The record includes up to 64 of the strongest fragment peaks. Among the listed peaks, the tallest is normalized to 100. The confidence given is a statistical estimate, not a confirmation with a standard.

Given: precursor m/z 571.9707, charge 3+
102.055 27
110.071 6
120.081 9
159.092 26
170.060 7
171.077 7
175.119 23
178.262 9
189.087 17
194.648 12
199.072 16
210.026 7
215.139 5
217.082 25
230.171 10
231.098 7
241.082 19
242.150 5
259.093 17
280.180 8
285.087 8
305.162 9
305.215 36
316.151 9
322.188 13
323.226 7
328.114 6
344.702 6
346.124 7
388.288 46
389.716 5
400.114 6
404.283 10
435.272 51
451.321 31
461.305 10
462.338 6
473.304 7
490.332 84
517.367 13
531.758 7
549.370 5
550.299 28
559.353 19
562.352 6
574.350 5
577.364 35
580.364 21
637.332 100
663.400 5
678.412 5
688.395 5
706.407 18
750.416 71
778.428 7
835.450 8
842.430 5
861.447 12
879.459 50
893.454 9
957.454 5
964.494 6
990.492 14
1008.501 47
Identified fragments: y(1) +R = 175.119, y(2) +F = 322.188, y(3) +L = 435.272, y(4) +D = 550.299, y(5) +S = 637.332, y(6) +L = 750.416, y(7) +E = 879.459, y(8) +E = 1008.501, b(2) +GK[TMTpro] = 490.332, b(3) +S = 577.364, b(4) +E = 706.407, b(5) +E = 835.450, b(6) +E = 964.494, y(2)-NH3 = 305.162, y(7)-H2O = 861.447, y(8)-H2O = 990.492, b(2)-NH3 = 473.304, b(3)-H2O = 559.353, b(3)-H2O^2 = 280.180, b(4)-H2O = 688.395, b(4)-H2O^2 = 344.702, a(2) = 462.338, a(3) = 549.370, a(4) = 678.412, internal-SE-CO = 189.087, internal-SE-H2O = 199.072, internal-SE = 217.082, internal-EE-CO = 231.098, internal-EE-H2O = 241.082, internal-EE = 259.093, internal-LSD = 316.151, internal-SEE-H2O = 328.114, internal-SEE = 346.124, internal-K[TMTpro]SEE = 778.428, imm E = 102.055, imm F = 120.081, tag ion = 305.215
Peptide: GK[TMTpro]SEEELSDLFR [0.99]
Elemental formula: C68[13C]7H121N17[15N]2O26; Monoisotopic mass: 1712.8906 Da; Mass error: -0.2 ppm; Matched intensity: 74%; Cleavages seen: 10 of 11; Protein match: Troponin C, slow skeletal and cardiac muscles (Tnnc1, P19123); Organism: Mus musculus; Residues the ladder does not order: G1-K2

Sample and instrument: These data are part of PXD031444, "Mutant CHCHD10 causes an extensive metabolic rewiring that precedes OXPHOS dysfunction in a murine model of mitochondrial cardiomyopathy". The material is from Mus musculus. enzyme=trypsin. For these measurements the instrument was Orbitrap Fusion Lumos and fragmentation was done by HCD.